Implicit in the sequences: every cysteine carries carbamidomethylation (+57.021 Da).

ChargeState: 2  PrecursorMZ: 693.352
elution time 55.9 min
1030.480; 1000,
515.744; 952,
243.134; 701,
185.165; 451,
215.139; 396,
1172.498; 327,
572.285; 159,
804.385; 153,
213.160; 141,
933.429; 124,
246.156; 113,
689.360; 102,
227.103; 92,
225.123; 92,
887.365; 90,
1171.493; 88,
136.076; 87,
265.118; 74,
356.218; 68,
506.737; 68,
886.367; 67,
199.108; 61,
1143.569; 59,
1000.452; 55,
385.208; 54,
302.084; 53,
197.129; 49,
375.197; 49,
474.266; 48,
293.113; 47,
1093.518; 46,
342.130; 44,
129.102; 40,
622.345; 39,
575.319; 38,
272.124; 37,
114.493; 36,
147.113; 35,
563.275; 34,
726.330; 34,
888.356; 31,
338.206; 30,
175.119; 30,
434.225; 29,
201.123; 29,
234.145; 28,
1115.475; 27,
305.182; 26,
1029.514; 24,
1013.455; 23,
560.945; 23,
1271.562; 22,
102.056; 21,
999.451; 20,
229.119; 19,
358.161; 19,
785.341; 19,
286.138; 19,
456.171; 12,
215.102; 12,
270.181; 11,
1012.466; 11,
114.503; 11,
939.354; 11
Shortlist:
1) ELLPEDNTVEAR, 99%
PTMs: none | Formula: C58H96N16O23 | Calculated mass: 1384.6834 Da | Precursor neutral mass: 1384.689 Da | Stretches of unproven order: E1-L2
Identified fragments:
1030.480; 1000 y9,
515.744; 952 y9^2,
243.134; 701 b2,
185.165; 451 ?,
215.139; 396 a2,
1172.498; 327 ?,
572.285; 159 y10^2,
804.385; 153 y7,
213.160; 141 ?,
933.429; 124 y8,
246.156; 113 y2,
689.360; 102 y6,
227.103; 92 int(PE),
225.123; 92 b2-H2O,
887.365; 90 ?,
1171.493; 88 ?,
136.076; 87 ?,
265.118; 74 ?,
356.218; 68 b3,
506.737; 68 y9-H2O^2,
886.367; 67 ?,
199.108; 61 int(PE-CO),
1143.569; 59 y10,
1000.452; 55 ?,
385.208; 54 ?,
302.084; 53 ?,
197.129; 49 ?,
375.197; 49 y3,
474.266; 48 y4,
293.113; 47 ?,
1093.518; 46 ?,
342.130; 44 int(PED),
129.102; 40 ?,
622.345; 39 ?,
575.319; 38 y5,
272.124; 37 ?,
114.493; 36 ?,
147.113; 35 ?,
563.275; 34 y10-H2O^2,
726.330; 34 ?,
888.356; 31 ?,
338.206; 30 b3-H2O,
175.119; 30 y1,
434.225; 29 ?,
201.123; 29 int(TV),
234.145; 28 ?,
1115.475; 27 ?,
305.182; 26 ?,
1029.514; 24 ?,
1013.455; 23 y9-NH3,
560.945; 23 ?,
1271.562; 22 ?,
102.056; 21 a1,
999.451; 20 ?,
229.119; 19 int(VE),
358.161; 19 ?,
785.341; 19 ?,
286.138; 19 ?,
456.171; 12 int(PEDN),
215.102; 12 ?,
270.181; 11 ?,
1012.466; 11 y9-H2O,
114.503; 11 ?,
939.354; 11 ?
Likely co-fragmented peptide: LVGDICYEEASK, charge 2, m/z 692.33; its peaks: y1 147.113, b2 213.160, y2 234.145, b3 270.181, y3 305.182, b4 385.208, y4 434.225, y6 726.330, y7 886.367, y8 999.451, y10 1171.493

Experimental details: Taxonomy: Arabidopsis thaliana. Recorded for this sample: strain: Columbia-0; genotype: wild type. The protease used was trypsin. Instrument and fragmentation method: Q Exactive HF, HCD.